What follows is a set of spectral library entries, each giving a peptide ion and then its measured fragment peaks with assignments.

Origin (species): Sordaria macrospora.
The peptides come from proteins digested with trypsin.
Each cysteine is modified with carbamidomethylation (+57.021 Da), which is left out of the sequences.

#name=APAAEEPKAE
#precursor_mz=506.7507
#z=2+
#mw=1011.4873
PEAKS
[70.064,79] = immonium P
[72.081,13]
[78.861,11]
[81.912,8]
[82.483,8]
[84.045,13] = immonium E-H2O
[84.081,43] = immonium K-NH3
[86.097,44]
[105.240,9]
[110.072,14]
[126.422,10]
[126.444,20]
[129.102,67]
[136.076,9]
[141.102,100] = a2
[148.060,9] = y1
[155.118,10]
[169.097,82] = b2
[179.962,10]
[198.413,10]
[198.431,12]
[219.096,14] = y2
[226.154,58] = int(PK)
[240.134,37] = b3
[401.581,11]
[444.243,79] = y4
[471.232,26] = y9^2+
[524.792,47]
[658.204,15]
[773.358,26] = y7
[844.394,57] = y8
Probability correct: 0.99

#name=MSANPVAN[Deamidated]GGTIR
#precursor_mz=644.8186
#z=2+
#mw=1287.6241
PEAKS
[104.053,11] = immonium M
[125.071,2]
[129.102,2]
[146.064,2]
[158.092,2] = y1-NH3
[159.076,3] = int(SA)
[169.060,1]
[169.133,10] = int(PV-CO)
[175.119,4] = y1
[186.087,4] = int(AN)
[191.085,8] = a2
[197.128,7] = int(PV)
[201.069,8] = b2-H2O
[219.080,12] = b2
[228.098,2]
[245.125,2]
[268.165,3] = int(PVA)
[271.076,3]
[272.106,18] = b3-H2O
[273.119,6] = int(SAN)
[284.139,2]
[290.116,7] = b3
[294.145,1]
[311.135,1]
[311.172,2] = int(NPV)
[341.127,2]
[359.138,8]
[376.165,5] = a4
[383.194,1] = int(PVAN[Deamidated])
[386.149,2] = b4-H2O
[387.134,2] = b4-NH3
[404.160,12] = b4
[443.242,22] = y9^2+
[446.269,3] = y4
[483.239,4]
[484.185,6] = b5-NH3
[500.267,2] = y10^2+
[503.293,31] = y5
[540.279,1]
[555.259,4]
[560.287,1]
[583.251,3] = b6-NH3
[600.300,3]
[618.320,30] = y6
[671.336,3]
[689.357,52] = y7
[788.427,15] = y8
[867.475,4] = y9-H2O
[885.479,100] = y9
[918.463,2]
[981.510,1] = y10-H2O
[999.525,11] = y10
[1004.488,2]
[1005.491,2]
[1070.553,6] = y11
[1081.517,1]
[1157.582,3] = y12
[1168.552,5]
Probability correct: 0.99

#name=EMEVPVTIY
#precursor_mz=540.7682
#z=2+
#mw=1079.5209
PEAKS
[84.045,1] = immonium E-H2O
[86.097,100] = immonium L/I
[102.055,7] = a1
[120.081,2]
[126.459,1]
[129.102,1]
[136.076,28] = immonium Y
[165.055,28]
[167.082,5]
[169.133,12] = int(VP-CO)
[182.081,52] = y1
[183.113,3] = int(VT-H2O)
[185.092,3]
[187.144,13] = int(TI-CO)
[197.128,12] = int(VP)
[201.123,3] = int(VT)
[215.085,5]
[215.139,10] = int(TI)
[229.117,6] = int(EV)
[233.095,4] = a2
[243.080,15] = b2-H2O
[254.151,2]
[261.091,8] = b2
[280.165,47] = int(PVT-H2O)
[295.165,8] = y2
[298.176,25] = int(PVT)
[326.171,3] = int(EVP)
[344.126,4]
[360.159,2] = int(MEV)
[365.254,2]
[372.122,21] = b3-H2O
[379.232,2]
[383.264,3]
[390.132,24] = b3
[393.248,6]
[409.207,1]
[411.259,5] = int(PVTI)
[425.183,1]
[427.217,3]
[443.197,7]
[453.180,1]
[461.205,3] = a4
[471.190,7] = b4-H2O
[473.167,1]
[489.202,12] = b4
[503.209,1]
[522.298,1]
[558.256,3] = a5
[586.254,7] = b5
[592.335,3] = y5
[669.289,4]
[685.316,4] = b6
[687.299,6]
[768.354,2] = b7-H2O
[786.364,5] = b7
[962.551,1]
Probability correct: 0.99